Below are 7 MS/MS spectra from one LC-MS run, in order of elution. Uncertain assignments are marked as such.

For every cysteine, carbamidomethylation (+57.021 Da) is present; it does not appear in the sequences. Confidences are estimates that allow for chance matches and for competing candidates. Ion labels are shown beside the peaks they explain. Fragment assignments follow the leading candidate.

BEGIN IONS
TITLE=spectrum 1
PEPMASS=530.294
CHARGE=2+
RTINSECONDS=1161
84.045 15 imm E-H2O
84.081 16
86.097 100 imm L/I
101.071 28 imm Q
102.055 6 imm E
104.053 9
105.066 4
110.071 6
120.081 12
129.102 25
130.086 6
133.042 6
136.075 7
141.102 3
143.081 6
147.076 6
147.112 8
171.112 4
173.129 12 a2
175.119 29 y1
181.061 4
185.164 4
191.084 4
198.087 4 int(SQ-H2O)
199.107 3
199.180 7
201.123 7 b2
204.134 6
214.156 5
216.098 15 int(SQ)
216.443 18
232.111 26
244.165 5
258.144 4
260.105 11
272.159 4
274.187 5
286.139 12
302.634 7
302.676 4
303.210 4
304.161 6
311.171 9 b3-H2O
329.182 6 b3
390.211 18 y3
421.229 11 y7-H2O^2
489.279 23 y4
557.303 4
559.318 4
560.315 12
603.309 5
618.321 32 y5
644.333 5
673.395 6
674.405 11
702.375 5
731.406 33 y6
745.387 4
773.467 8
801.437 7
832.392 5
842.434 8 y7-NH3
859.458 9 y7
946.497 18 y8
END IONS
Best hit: ISQLEVSQR, very high, 98%

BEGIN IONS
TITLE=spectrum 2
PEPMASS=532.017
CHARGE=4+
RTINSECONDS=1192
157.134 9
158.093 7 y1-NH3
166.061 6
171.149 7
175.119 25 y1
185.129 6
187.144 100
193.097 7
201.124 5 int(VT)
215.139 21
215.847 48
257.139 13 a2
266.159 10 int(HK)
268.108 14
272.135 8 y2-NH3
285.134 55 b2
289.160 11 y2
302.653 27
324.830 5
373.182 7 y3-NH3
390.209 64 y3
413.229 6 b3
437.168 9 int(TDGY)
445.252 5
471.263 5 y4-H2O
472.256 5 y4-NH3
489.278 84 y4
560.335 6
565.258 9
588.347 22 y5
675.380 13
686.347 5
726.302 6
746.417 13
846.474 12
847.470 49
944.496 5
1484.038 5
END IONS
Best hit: FHKPGENYKTDGYVVTNR, high, 90%

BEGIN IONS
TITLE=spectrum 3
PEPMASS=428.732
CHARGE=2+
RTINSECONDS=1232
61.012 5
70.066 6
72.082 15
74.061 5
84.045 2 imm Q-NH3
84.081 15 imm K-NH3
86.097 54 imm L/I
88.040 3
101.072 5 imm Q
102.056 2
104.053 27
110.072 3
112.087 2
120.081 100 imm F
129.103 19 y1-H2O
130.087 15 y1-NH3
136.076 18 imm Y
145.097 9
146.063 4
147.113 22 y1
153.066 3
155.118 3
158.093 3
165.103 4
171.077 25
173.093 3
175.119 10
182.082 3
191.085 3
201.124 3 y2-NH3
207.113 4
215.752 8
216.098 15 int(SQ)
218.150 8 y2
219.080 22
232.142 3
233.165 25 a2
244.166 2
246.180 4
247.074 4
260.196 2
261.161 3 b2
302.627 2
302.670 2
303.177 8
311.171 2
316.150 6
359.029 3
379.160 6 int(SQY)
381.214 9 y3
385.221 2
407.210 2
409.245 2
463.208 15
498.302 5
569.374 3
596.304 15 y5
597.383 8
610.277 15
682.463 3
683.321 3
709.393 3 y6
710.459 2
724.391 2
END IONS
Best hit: FLSQYAK, moderate, 65%; something unlisted, very low, 35%

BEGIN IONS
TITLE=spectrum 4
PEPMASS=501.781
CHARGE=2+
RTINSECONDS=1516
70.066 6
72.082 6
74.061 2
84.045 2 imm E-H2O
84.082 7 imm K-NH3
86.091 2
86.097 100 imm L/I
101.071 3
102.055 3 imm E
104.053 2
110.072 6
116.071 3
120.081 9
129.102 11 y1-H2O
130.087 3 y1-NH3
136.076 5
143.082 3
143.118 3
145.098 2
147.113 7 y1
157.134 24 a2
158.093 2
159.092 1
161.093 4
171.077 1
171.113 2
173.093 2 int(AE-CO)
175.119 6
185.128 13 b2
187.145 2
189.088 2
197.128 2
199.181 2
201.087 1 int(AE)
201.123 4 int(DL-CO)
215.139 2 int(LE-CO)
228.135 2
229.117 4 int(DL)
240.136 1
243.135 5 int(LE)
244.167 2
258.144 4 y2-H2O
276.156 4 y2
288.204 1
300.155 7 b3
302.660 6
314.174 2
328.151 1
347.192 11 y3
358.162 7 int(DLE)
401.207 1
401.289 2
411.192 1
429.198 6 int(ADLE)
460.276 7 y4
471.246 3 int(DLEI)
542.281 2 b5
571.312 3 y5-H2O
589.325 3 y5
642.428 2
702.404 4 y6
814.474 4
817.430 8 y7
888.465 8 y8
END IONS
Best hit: IADLEIAEK isolated at M+1, high, 90%

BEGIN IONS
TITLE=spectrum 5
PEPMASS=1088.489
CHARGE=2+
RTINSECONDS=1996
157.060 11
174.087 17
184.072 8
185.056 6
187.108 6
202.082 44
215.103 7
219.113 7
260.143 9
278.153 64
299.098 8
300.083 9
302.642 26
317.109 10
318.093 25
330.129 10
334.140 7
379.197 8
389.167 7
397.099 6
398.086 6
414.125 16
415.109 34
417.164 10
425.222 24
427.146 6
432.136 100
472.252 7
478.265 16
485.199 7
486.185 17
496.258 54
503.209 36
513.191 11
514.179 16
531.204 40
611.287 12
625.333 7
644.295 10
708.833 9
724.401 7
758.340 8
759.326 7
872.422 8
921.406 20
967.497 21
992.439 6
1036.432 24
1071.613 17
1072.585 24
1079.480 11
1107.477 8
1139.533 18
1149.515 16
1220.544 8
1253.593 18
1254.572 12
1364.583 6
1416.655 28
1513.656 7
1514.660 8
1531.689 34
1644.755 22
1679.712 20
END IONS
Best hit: unidentified

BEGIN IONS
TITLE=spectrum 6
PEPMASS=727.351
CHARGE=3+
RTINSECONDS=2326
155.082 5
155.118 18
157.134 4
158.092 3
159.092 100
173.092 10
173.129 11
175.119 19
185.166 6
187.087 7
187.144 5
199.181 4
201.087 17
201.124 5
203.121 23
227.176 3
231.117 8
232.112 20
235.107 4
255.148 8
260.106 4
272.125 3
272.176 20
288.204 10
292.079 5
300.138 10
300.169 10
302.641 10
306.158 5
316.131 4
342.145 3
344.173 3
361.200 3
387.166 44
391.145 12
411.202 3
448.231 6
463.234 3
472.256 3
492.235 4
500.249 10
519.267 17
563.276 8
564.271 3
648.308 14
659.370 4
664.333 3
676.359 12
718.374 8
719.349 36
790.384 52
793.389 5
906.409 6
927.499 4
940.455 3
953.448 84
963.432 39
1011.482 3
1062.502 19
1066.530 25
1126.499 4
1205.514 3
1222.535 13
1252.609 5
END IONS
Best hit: unassigned
Part of the spectrum fits: AEWLYAAEASWR/2 at m/z 726.85, with y1 (175.12), b2 (201.09), y2 (361.20), b3 (387.17), y3 (448.23), b4 (500.25), y4 (519.27), y5 (648.31), y6 (719.35), y7 (790.38), y8 (953.45), y9 (1066.53), y10 (1252.61)

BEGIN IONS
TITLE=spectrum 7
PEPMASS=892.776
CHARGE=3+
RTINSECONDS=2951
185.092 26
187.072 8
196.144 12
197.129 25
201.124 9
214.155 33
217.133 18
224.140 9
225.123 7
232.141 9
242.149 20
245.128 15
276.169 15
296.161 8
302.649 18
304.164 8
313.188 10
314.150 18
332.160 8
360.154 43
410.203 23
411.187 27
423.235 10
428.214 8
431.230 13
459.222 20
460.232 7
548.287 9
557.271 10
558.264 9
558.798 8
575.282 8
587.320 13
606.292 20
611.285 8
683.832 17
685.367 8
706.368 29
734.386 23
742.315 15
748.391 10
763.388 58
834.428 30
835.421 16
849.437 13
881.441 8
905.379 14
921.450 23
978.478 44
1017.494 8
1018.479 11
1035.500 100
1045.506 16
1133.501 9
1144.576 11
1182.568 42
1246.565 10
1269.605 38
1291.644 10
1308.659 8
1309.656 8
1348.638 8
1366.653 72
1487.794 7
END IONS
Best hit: no peptide assigned

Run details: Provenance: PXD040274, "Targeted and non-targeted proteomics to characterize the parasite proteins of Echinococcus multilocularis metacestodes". The sample was sourced from Echinococcus multilocularis. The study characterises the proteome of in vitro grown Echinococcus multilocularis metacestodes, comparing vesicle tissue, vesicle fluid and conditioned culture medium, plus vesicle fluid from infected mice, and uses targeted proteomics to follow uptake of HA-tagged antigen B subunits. Sample conditions: material: metacestode vesicle tissue; method: nanoLC C18, Q Exactive, data-dependent label-free. Peptides were generated by digestion with trypsin. Fragmentation: HCD.